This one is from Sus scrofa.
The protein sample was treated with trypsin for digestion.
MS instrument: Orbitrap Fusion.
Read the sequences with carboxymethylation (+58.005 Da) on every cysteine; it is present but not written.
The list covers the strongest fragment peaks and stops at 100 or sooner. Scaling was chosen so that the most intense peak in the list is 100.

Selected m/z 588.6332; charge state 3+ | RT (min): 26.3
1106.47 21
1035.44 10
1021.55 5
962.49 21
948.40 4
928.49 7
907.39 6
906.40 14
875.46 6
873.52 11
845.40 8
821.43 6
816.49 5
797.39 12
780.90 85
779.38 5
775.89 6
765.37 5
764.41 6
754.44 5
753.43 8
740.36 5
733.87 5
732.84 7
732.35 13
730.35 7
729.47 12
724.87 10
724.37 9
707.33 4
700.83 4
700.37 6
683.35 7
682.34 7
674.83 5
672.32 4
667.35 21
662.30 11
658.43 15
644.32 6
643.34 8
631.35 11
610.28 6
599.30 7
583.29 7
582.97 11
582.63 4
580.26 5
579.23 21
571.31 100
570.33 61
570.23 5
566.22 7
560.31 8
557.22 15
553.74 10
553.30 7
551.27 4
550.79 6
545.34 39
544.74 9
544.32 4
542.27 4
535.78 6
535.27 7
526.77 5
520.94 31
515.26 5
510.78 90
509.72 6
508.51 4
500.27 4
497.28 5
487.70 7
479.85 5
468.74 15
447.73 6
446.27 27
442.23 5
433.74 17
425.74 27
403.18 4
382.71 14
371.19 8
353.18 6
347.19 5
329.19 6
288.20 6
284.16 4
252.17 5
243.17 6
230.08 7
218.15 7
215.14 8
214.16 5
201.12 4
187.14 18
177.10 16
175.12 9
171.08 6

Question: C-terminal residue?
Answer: K, lysine.

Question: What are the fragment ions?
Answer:
y5	446.27
b11-H2O++	544.74
y6	545.34
b11++	553.74
parent-H2O+++	582.63
parent-NH3+++	582.97
b12++	610.28
b6	643.34
y7	658.43
y8	729.47
y16++	775.89
y9	816.49
y10	873.52
b9	948.40
b10	1035.44
b11	1106.47

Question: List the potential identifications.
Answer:
- GRPQGFSCGSAIVGGGKK (firm)

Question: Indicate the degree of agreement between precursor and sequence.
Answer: Expected m/z 588.6334; deviation -0.4 ppm.

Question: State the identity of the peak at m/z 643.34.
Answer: The annotation at m/z 643.34 is b6, which stands for the first 6 residues (GRPQGF), charge 1+.